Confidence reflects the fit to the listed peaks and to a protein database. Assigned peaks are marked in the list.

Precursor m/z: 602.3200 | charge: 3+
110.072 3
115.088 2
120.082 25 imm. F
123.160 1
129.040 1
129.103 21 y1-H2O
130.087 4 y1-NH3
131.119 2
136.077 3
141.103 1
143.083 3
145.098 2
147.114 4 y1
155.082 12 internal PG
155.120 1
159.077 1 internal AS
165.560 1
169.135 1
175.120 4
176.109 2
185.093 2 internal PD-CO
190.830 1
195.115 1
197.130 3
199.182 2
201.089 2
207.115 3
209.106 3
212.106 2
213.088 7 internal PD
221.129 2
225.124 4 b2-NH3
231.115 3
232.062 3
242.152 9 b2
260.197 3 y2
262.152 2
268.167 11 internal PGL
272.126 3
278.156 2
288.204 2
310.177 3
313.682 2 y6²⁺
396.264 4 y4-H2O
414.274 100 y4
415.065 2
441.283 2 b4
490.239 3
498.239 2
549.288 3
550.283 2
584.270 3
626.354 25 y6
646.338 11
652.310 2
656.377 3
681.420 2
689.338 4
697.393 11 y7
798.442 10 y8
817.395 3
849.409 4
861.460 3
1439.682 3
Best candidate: [Acetyl]-KAKASSTGSFTAPDPGLK
Chance of being right: 90%
Lower-ranked matches: none found
Modifications: acetylation on the N-terminus; Elemental formula: C79H129N21O27; Calculated monoisotopic mass: 1803.9367 Da; Precursor mass error: +0.8 ppm; Residues whose order the peaks leave open: K1-A2, K3-A4, S5-F10, P13-D14, P15-G16

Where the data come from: Source organism: Homo sapiens. Enzyme used for proteolysis: trypsin. The peptide ions were fragmented by HCD.